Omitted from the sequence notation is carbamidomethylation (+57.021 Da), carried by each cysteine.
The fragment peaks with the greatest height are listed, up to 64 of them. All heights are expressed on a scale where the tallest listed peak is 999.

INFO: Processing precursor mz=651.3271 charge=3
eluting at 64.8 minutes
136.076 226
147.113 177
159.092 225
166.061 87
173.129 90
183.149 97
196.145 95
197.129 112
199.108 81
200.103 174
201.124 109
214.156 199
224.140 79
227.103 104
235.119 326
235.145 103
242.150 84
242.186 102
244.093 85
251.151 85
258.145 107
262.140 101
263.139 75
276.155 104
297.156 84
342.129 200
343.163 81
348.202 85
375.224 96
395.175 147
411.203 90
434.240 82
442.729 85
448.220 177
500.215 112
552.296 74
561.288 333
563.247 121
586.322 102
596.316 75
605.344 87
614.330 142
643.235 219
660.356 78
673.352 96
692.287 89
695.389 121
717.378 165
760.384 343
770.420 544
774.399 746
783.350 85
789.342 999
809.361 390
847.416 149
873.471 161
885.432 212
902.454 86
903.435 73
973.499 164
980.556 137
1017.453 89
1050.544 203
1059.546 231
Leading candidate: LKPHLMSQDIPEDWDK (confidence 0.99)
Modified residues: none
Formula: C87H134N22O27S
Theoretical neutral mass: 1950.9509 Da
Neutral mass: 1950.959 Da
Residues the ladder does not order: L1-K2, P3-Q8
Fragment annotation:
136.076 226 ?
147.113 177 y1+
159.092 225 immonium W
166.061 87 ?
173.129 90 ?
183.149 97 ?
196.145 95 ?
197.129 112 ?
199.108 81 ?
200.103 174 ?
201.124 109 ?
214.156 199 ?
224.140 79 ?
227.103 104 ?
235.119 326 ?
235.145 103 ?
242.150 84 ?
242.186 102 b2+
244.093 85 ?
251.151 85 ?
258.145 107 ?
262.140 101 y2+
263.139 75 ?
276.155 104 ?
297.156 84 ?
342.129 200 int(PED)
343.163 81 ?
348.202 85 int(PHL)
375.224 96 ?
395.175 147 y6++
411.203 90 ?
434.240 82 ?
442.729 85 ?
448.220 177 y3+
500.215 112 ?
552.296 74 ?
561.288 333 ?
563.247 121 y4+
586.322 102 ?
596.316 75 ?
605.344 87 ?
614.330 142 ?
643.235 219 int(PEDWD)
660.356 78 ?
673.352 96 ?
692.287 89 y5+
695.389 121 ?
717.378 165 ?
760.384 343 ?
770.420 544 ?
774.399 746 ?
783.350 85 ?
789.342 999 y6+
809.361 390 ?
847.416 149 ?
873.471 161 ?
885.432 212 ?
902.454 86 ?
903.435 73 b15++
973.499 164 ?
980.556 137 ?
1017.453 89 y8+
1050.544 203 b9+
1059.546 231 ?

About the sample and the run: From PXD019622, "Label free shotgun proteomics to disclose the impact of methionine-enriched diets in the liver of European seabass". Sample from Dicentrarchus labrax. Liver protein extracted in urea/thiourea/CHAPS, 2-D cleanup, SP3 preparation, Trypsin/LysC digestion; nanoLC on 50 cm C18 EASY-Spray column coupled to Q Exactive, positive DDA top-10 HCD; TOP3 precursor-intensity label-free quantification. The sample: material: liver; time: 85 days of feeding. The peptides come from proteins digested with trypsin. Acquired on Q Exactive.